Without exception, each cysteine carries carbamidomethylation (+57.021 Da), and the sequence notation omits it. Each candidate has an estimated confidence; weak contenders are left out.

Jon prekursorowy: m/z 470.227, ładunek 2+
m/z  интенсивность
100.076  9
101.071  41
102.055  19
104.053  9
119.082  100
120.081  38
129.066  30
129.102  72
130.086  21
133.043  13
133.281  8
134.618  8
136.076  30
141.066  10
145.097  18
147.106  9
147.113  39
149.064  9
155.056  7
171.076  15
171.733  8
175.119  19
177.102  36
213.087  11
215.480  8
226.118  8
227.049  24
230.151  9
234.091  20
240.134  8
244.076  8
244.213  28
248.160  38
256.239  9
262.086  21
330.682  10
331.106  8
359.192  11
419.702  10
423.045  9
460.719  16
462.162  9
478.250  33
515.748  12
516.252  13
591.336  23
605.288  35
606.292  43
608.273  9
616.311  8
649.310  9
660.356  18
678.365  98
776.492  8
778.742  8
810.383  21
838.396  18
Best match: TCSLTETK [99%]
Calculated mass: 938.4379 Da
Share of listed intensity explained: 41%
Bonds covered: 6 of 7
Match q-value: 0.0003
Source protein: Galactose/N-acetyl-D-galactosamine lectin heavy subunit 2 (hgl2, P23502)
Species: Entamoeba histolytica
Observed mass: 938.439 Da
Order not shown by the fragments: T5-E6
Peak identities: 147.113 y1 | 248.160 y2 | 478.250 y4 | 591.336 y5 | 678.365 y6 | 838.396 y7 | 419.702 y7^2 | 262.086 b2 | 129.102 y1-18 | 130.086 y1-17 | 230.151 y2-18 | 359.192 y3-18 | 660.356 y6-18 | 330.682 y6-18^2 | 244.076 b2-18 | 331.106 b3-18 | 234.091 a2 | 102.055 Imm-E | 133.043 Imm-C(cam)

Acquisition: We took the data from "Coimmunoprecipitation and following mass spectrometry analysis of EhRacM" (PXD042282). The sample under study is from Entamoeba histolytica HM-1:IMSS. Conditions of this sample: strain: HM-1:IMSS; material: trophozoites; genotype: empty vector (pEhEx-HA mock); treatment: DSP crosslinking; medium: BIS medium; extract: anti-HA co-immunoprecipitation eluate. Digestion of the proteins employed trypsin. Run on Orbitrap Fusion Lumos.